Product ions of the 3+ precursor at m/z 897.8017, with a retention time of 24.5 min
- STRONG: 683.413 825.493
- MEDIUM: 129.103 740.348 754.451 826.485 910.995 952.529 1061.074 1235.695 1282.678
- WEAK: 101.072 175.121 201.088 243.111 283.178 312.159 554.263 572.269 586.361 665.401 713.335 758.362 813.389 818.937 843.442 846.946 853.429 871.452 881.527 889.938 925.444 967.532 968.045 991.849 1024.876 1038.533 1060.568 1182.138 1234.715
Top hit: ETVNQWLKGPGAQGGGSQAAAPPGTALK
Confidence in the match: 90%
Modified residues: none
Molecular formula: C117H187N35O38
Monoisotopic mass: 2690.3776 Da
Share of listed intensity explained: 74%
Source protein: Sporulation and spore germination (DEACI_0140, A0A8S0WKP5)
Position in protein: 101-128
Observed mass: 2690.383 Da
Order not shown by the fragments: E1-Q5, G9-Q13, G14-A19, P23-K28
Ion assignments:
y(7)+: 683.413
y(9)+: 825.493
y(8)+: 754.451
y(21)++: 910.995
y(1)-H2O+: 129.103
y(15)+: 1282.678
y(23)++ isotope: 1061.074
b(6)-H2O+: 740.348
y(20)++: 846.946
y(6)+: 586.361
b(5)-H2O+: 554.263
y(22)++: 967.532
b(19)-NH3++: 925.444
b(3)-H2O+: 312.159
int KGP: 283.178
b(6)+: 758.362
b(9)-H2O+: 1038.533
y(23)++: 1060.568
a(7)+: 843.442
b(7)-H2O+: 853.429
b(5)+: 572.269
b(7)+: 871.452
Q immonium: 101.072
y(7)-H2O+: 665.401
b(18)-NH3++: 889.938
int NQ: 243.111

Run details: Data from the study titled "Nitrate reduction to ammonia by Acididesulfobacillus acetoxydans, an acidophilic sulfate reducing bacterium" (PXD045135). Taxonomy: Acididesulfobacillus acetoxydans. Sample details: strain: DSM 29876; material: cells; medium: anoxic basal medium with glycerol and yeast extract; time: mid-exponential phase; treatment: nitrate as electron acceptor (20 mM nitrate). Protein digestion was performed with trypsin. Fragmentation: HCD; instrument: Orbitrap Exploris 480.